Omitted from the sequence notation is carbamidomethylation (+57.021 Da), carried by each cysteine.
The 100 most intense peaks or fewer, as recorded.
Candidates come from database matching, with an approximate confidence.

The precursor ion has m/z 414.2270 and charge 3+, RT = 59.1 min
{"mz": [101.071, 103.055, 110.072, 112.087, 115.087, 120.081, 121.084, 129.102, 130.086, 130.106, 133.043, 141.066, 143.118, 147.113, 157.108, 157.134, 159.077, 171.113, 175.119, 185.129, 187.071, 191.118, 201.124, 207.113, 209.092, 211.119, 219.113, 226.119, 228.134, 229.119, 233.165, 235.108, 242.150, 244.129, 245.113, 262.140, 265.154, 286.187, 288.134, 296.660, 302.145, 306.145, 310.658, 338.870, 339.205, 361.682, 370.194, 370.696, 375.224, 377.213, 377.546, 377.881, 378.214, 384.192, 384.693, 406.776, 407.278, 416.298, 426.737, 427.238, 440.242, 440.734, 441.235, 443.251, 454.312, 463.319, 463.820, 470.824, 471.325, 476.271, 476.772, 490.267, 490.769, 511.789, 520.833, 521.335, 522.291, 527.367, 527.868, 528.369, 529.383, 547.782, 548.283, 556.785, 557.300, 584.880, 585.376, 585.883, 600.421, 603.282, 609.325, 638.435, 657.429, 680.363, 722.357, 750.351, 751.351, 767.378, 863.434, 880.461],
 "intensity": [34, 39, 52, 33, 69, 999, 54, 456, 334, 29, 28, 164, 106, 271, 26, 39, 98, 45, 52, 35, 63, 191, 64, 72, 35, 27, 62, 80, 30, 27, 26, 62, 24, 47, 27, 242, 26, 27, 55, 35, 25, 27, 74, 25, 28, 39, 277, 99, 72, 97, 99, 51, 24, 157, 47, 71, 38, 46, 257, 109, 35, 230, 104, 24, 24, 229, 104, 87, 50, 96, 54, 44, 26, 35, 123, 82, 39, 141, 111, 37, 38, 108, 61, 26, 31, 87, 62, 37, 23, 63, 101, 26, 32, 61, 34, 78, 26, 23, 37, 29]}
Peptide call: RRFCFLVDK 99%
Modifications: only the fixed ones
Molecular formula: C56H89N17O13S
Theoretical neutral mass: 1239.6546 Da
Precursor mass error: +3.6 ppm
Matched intensity: 44%
Bonds covered: 6 of 8
Protein: BAR/IMD domain-containing adapter protein 2-like 1 (Baiap2l1, Q9DBJ3)
Location: 191-199
Organism: Mus musculus
Measured neutral mass: 1239.659 Da
Residues whose order the peaks leave open: F3-C4
Fragment matches: 147.113 (y1 +K) | 262.140 (y2 +D) | 157.108 (b2++ +RR) | 310.658 (b4++ +FC) | 767.378 (b5 +F) | 384.192 (b5++) | 880.461 (b6 +L) | 440.734 (b6++) | 490.267 (b7++ +V) | 547.782 (b8++ +D) | 129.102 (y1-H2O) | 130.086 (y1-NH3) | 244.129 (y2-H2O) | 245.113 (y2-NH3) | 443.251 (b3-NH3) | 603.282 (b4-NH3) | 302.145 (b4-NH3++) | 750.351 (b5-NH3) | 863.434 (b6-NH3) | 112.087 (imm R-NH3) | 120.081 (imm F) | 133.043 (imm C(cam)) | 121.084 (imm F 13C) | 130.106 (y1-H2O 13C) | 384.693 (b5++ 13C) | 441.235 (b6++ 13C) | 490.769 (b7++ 13C) | 548.283 (b8++ 13C) | 751.351 (b5-NH3 13C)

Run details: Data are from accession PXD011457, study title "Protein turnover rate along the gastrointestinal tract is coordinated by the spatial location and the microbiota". The analysed material came from Mus musculus. The sample was digested using trypsin. Fragmentation used: HCD.